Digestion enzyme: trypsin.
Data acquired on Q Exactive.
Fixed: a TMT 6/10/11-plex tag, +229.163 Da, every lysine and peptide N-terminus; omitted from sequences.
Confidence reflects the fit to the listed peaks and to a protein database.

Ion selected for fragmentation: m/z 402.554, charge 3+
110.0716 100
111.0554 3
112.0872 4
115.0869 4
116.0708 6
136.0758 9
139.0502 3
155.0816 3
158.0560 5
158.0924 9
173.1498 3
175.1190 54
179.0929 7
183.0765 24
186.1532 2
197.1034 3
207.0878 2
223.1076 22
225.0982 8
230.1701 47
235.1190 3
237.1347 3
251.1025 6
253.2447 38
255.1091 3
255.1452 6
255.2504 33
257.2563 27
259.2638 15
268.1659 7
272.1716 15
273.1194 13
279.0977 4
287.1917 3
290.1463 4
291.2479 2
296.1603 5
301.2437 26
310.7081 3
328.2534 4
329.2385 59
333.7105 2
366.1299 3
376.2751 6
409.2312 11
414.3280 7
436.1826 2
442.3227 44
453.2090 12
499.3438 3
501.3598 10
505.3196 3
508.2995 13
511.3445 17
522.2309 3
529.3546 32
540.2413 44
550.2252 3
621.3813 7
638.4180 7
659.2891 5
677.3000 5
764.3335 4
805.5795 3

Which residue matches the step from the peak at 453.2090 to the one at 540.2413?
Spacing 87.0323 -> serine (S), residue mass 87.0320.

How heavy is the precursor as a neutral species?
Multiplying (m/z − 1.00728) by 3 gives a neutral mass of 1204.640 Da.

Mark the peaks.
175.1190 is y1 +R; 290.1463 is y2 +D; 453.2090 is y3 +Y; 540.2413 is y4 +S; 677.3000 is y5 +H; 764.3335 is y6 +S; 329.2385 is b1 +V; 442.3227 is b2 +L; 529.3546 is b3 +S; 333.7105 is b4++ +H; 158.0924 is y1-NH3; 273.1194 is y2-NH3; 436.1826 is y3-NH3; 522.2309 is y4-H2O; 659.2891 is y5-H2O; 511.3445 is b3-H2O; 301.2437 is a1; 414.3280 is a2; 501.3598 is a3; 197.1034 is internal SH-CO; 207.0878 is internal SH-H2O; 223.1076 is internal SY-CO; 225.0982 is internal SH; 251.1025 is internal SY; 279.0977 is internal YD; 366.1299 is internal SYD; 110.0716 is immonium H; 112.0872 is immonium R-NH3; 136.0758 is immonium Y; 230.1701 is intact tag

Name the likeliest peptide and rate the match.
VLSHSYDR 99%

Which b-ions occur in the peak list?
b1, b2, b3 and b4.

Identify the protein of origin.
Heat shock 70 kDa protein 14 (KIW84_058227, A0A9D4X5D0, Pisum sativum), residues 220 to 227.

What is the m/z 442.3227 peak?
m/z: 442.3227 | Ion: b2 | Description: the first 2 residues (VL), charge 1+

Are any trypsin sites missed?
There are none.